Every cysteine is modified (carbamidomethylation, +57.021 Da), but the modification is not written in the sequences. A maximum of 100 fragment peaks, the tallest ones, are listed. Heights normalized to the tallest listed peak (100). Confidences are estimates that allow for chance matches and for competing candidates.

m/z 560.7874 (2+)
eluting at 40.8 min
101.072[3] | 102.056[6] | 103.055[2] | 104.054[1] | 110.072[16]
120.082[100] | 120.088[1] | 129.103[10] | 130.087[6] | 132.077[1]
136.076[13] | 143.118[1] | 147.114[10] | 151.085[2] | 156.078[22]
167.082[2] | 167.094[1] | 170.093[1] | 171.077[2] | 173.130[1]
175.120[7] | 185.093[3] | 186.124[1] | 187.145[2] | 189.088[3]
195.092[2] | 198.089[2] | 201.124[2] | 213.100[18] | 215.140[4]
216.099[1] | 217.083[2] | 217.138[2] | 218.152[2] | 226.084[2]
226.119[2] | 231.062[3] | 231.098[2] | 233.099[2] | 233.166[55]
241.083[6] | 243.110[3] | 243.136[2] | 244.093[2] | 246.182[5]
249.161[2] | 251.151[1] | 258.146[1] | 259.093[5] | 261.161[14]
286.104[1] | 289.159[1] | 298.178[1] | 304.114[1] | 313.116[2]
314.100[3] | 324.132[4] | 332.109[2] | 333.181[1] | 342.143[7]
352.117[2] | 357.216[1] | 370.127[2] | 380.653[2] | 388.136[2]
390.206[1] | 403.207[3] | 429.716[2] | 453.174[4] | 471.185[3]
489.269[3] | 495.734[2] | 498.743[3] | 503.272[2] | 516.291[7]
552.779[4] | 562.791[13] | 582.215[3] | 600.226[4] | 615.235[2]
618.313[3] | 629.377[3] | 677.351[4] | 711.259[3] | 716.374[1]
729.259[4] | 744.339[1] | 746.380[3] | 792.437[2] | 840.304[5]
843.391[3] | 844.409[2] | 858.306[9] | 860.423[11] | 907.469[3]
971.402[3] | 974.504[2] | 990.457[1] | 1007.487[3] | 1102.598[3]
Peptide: LFNQENEVK, confident, 99%
Theoretical neutral mass: 1119.5560 Da
Error: +3.8 ppm
Share of listed intensity explained: 47%
Backbone bonds with an ion: 6 of 8
Source protein: AAA family ATPase (AFG3, Q5AJC2)
Residues: 275-283
Taxon: Candida albicans
Measured neutral mass: 1119.560 Da
Annotated peaks:
101.072 → Q immonium
102.056 → E immonium
120.082 → F immonium
129.103 → y1-H2O
130.087 → y1-NH3
147.114 → y1
216.099 → int EN-CO
226.084 → int EN-H2O
233.166 → a2
243.110 → int NQ
244.093 → int EN
246.182 → y2
261.161 → b2
357.216 → y3-H2O
489.269 → y4
495.734 → y8-NH3++
618.313 → y5
843.391 → y7-NH3
860.423 → y7
990.457 → y8-NH3
1007.487 → y8
Likely interfering peptide: FLEEEEEGH, charge 2, m/z 559.74; its peaks: y1 156.078, y2 213.100, y3 342.143, b3 390.206, y4 471.185, y5 600.226, y8 971.402

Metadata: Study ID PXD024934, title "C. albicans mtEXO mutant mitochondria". Biological source: Candida albicans. Conditions of this sample: material: isolated mitochondria; extract: FASP trypsin digest. Proteolysis was carried out with trypsin. The instrument in this experiment was LTQ Orbitrap Elite; ions were fragmented by HCD.